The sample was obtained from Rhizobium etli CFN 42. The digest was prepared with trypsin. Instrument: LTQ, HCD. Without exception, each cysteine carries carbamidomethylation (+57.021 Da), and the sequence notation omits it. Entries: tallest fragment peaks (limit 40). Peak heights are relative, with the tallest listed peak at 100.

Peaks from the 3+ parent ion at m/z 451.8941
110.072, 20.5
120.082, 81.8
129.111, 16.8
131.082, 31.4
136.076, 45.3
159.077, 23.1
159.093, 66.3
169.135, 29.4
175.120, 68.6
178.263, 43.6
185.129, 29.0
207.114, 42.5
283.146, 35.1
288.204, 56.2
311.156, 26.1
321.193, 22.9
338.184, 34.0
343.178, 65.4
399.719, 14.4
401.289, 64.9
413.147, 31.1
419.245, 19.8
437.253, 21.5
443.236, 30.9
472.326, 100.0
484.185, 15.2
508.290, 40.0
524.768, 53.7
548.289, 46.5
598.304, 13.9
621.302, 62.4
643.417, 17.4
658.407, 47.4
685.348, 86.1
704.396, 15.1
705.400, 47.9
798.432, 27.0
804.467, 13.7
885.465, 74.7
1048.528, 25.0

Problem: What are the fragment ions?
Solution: 110.072 = immonium H; 120.082 = immonium F; 131.082 = a2; 136.076 = immonium Y; 159.077 = b2; 175.120 = y1; 338.184 = int SIH; 343.178 = y5++; 399.719 = y6++; 419.245 = y3; 443.236 = y7++; 548.289 = y4; 598.304 = y9++; 685.348 = y5; 798.432 = y6; 885.465 = y7

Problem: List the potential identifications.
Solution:
* ASFYSIHELMR: 99%

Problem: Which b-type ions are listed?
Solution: b2.

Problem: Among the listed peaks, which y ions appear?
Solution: y1, y3, y4, y5, y6, y7 and y9.